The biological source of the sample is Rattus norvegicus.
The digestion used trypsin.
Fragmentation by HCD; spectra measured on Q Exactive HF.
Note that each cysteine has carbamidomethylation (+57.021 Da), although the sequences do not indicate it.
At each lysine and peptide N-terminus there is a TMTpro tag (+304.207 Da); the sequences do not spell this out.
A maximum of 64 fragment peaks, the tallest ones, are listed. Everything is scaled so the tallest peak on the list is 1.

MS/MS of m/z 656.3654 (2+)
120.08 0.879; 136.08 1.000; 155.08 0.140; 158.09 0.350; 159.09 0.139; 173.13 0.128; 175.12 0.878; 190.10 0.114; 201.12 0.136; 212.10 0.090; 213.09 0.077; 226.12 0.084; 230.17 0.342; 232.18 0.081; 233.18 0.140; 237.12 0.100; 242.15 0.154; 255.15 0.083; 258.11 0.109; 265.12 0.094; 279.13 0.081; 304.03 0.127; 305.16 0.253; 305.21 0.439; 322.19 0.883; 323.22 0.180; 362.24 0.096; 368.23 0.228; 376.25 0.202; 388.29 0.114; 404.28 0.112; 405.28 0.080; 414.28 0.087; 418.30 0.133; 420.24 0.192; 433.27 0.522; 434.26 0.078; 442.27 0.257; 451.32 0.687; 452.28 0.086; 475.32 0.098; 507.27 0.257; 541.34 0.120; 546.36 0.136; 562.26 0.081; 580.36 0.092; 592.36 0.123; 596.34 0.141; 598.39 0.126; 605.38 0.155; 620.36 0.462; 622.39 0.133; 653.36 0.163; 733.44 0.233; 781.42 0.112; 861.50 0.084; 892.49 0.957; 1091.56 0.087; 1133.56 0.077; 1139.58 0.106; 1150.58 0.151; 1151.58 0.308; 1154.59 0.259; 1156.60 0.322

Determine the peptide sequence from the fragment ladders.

The precursor, m/z 656.3654 with charge state 2+, has neutral mass 1310.716 Da.

y series from the C-terminal end, starting value H2O + H+ (19.018):
y1 175.12: +156.10 = R
y2 322.19: +147.07 = F
y(n) 892.49: +570.30 = unidentified residues
Mass difference, last y ion to MH+: 419.23 = D with the terminal +304.21

b series, read from the N-terminus, starting from a proton (1.007):
b1 420.24: +419.23 = D with the terminal +304.21
b2 507.27: +87.03 = S
b3 620.36: +113.09 = L/I
b4 733.44: +113.08 = L/I
b5 861.50: +128.06 = Q
Remaining mass between the last b ion and MH+ - H2O: 432.21 = unidentified residues

From b 861.50, y 322.19 and the neutral mass: 129.04 = E

The spectrum matches DSLLQEFR, whose calculated mass is 1310.716 Da. These steps cannot tell L from I.

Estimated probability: 99%
Assigned peaks: imm. F = 120.08, y(1)-NH3 = 158.09, y(1) = 175.12, y(2)-NH3 = 305.16, intact tag = 305.21, y(2) = 322.19, b(1) = 420.24, b(2) = 507.27, y(4)-NH3 = 562.26, a(3) = 592.36, b(3) = 620.36, b(4) = 733.44, b(5) = 861.50, y(7) = 892.49